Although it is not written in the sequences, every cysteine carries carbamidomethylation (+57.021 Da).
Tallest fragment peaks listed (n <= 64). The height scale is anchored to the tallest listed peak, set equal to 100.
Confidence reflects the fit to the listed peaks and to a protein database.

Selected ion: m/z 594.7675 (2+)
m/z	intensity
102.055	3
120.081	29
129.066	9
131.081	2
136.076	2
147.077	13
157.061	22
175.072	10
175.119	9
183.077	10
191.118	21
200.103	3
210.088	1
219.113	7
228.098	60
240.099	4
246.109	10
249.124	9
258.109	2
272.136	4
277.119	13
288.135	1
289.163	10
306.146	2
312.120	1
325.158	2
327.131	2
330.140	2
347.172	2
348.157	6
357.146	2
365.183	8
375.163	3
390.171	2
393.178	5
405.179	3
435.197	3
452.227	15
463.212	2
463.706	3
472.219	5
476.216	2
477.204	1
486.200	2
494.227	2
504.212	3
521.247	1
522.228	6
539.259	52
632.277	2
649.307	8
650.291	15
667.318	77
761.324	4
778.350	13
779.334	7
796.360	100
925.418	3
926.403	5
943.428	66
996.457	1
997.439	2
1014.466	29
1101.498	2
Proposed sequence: SSAFEQSYNR
P(correct): 99%
Formula: C50H73N15O19 | Theoretical neutral mass: 1187.5207 Da | Precursor error: -0.2 ppm | Intensity explained: 91% | Bond coverage: 9 of 9
Marked peaks: 175.119: y1, 289.163: y2, 452.227: y3, 539.259: y4, 667.318: y5, 796.360: y6, 943.428: y7, 472.219: y7++, 1014.466: y8, 1101.498: y9, 175.072: b2, 246.109: b3, 393.178: b4, 272.136: y2-NH3, 435.197: y3-NH3, 521.247: y4-H2O, 649.307: y5-H2O, 325.158: y5-H2O++, 778.350: y6-H2O, 779.334: y6-NH3, 390.171: y6-NH3++, 925.418: y7-H2O, 926.403: y7-NH3, 463.212: y7-H2O++, 463.706: y7-NH3++, 996.457: y8-H2O, 997.439: y8-NH3, 157.061: b2-H2O, 228.098: b3-H2O, 375.163: b4-H2O, 504.212: b5-H2O, 147.077: a2, 365.183: a4, 191.118: int. AF-CO, 219.113: int. AF, 240.099: int. EQ-H2O, 249.124: int. FE-CO, 258.109: int. EQ, 277.119: int. FE, 288.135: int. SAF-H2O, 306.146: int. SAF, 348.157: int. AFE, 405.179: int. FEQ, 476.216: int. AFEQ, 102.055: imm E, 120.081: imm F, 136.076: imm Y

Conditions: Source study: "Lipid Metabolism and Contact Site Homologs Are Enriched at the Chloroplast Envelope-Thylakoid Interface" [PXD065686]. Sampled organism(s): Lathyrus oleraceus. Protease: trypsin. Instrument for these spectra: Orbitrap Eclipse.